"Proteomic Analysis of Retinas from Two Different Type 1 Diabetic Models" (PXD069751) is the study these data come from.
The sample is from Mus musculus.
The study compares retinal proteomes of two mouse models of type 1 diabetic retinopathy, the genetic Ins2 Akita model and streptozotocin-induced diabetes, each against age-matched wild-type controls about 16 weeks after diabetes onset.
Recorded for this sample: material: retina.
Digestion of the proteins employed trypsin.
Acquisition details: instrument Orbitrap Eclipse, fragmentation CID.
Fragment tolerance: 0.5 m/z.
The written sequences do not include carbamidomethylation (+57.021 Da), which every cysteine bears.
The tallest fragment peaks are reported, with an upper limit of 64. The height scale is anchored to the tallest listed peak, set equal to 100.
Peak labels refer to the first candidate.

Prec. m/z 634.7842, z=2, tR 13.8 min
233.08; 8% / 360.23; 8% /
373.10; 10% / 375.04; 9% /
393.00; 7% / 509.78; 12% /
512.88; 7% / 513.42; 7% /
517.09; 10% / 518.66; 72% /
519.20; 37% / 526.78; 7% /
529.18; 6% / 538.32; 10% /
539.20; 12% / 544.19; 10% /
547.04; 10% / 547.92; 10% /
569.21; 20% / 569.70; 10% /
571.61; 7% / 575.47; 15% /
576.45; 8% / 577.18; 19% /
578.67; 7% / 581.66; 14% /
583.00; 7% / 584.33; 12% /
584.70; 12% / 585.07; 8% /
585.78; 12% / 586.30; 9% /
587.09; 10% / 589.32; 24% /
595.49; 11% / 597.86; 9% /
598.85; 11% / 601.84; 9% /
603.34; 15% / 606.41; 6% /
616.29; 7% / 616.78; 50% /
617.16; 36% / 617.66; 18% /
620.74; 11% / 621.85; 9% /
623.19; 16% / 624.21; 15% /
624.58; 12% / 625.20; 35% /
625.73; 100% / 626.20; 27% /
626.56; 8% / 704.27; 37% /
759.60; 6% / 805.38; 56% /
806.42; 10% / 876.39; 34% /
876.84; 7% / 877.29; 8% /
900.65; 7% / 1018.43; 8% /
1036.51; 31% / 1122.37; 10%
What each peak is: 360.23 -> y3, 589.32 -> y5, 704.27 -> y6, 805.38 -> y7, 876.39 -> y8, 1036.51 -> y9, 518.66 -> y9^2, 569.21 -> y10^2, 233.08 -> b2, 393.00 -> b3, 1122.37 -> b10, 1018.43 -> y9-H2O, 375.04 -> b3-H2O, 625.73 -> precursor-H2O^2, 806.42 -> y7+i
Proposed peptide: MTCATDTQNVK
Probability: 0.99
PTMs: only the fixed ones | Monoisotopic mass: 1267.5537 Da | Precursor error: +0.1 ppm | Share of listed intensity explained: 41% | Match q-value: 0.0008 | Cleavage: one end was not made by the enzyme | Residues whose order the peaks leave open: T7-Q8, N9-V10